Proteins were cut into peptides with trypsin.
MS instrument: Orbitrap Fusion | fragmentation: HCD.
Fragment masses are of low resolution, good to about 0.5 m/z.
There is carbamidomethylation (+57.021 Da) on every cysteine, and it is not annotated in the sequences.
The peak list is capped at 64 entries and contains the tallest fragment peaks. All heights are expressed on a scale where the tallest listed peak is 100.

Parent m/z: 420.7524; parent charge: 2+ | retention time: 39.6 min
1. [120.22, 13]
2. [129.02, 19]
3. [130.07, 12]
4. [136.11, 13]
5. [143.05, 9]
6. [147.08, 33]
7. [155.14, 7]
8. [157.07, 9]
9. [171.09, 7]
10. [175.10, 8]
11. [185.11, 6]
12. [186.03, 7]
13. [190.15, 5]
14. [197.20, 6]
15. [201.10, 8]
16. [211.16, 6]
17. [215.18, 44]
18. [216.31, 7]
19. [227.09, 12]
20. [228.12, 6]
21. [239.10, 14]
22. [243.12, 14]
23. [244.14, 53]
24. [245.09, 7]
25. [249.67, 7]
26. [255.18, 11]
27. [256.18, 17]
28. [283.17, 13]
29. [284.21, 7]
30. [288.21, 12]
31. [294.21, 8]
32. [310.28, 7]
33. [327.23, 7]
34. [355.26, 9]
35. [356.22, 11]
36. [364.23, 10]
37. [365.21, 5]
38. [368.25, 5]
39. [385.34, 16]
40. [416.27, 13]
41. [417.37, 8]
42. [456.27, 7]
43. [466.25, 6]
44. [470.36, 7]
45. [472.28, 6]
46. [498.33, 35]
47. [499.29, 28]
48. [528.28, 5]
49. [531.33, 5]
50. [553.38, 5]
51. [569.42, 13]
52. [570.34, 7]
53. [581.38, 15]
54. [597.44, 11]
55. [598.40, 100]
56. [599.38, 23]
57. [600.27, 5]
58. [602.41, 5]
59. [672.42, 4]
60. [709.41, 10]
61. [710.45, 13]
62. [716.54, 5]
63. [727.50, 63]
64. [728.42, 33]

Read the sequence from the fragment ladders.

The precursor, m/z 420.7524 with charge state 2+, has neutral mass 839.490 Da.

We read the y series from the C-terminus, starting from water plus a proton (19.018):
y1 147.08: +128.06 = K/Q
y2 244.14: +97.06 = P
y4 499.29: +255.15 = a gap, perhaps R + V
y5 598.40: +99.11 = V
y6 727.50: +129.10 = E
Spacing between the final y ion and MH+: 113.00 = L/I

In the b series, reading runs from the N-terminus and begins at a proton (1.007):
b2 243.12: +242.11 = a gap, perhaps E + L/I, or K/Q + N
b4 498.33: +255.21 = a gap, perhaps R + V
b5 597.44: +99.11 = V
(MH+ - H2O) less the final b ion: 225.05 = a gap, perhaps K/Q + P

Given the precursor mass, the b ion at 498.33 and the y ion at 499.29 break bonds that are 156.12 apart: R

Peptide: LEVRVPQ | calculated mass: 839.487 Da. The masses do not tell L from I or K from Q, so that choice is not read from the ladders.

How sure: confident
Peak assignments:
  129.02 y1-H2O
  147.08 y1
  215.18 a2
  227.09 y2-NH3
  243.12 b2
  244.14 y2
  364.23 y6(2+)
  470.36 a4
  498.33 b4
  499.29 y4
  569.42 a5
  581.38 y5-NH3
  597.44 b5
  598.40 y5
  599.38 y5 13C
  709.41 y6-H2O
  727.50 y6
  728.42 y6 13C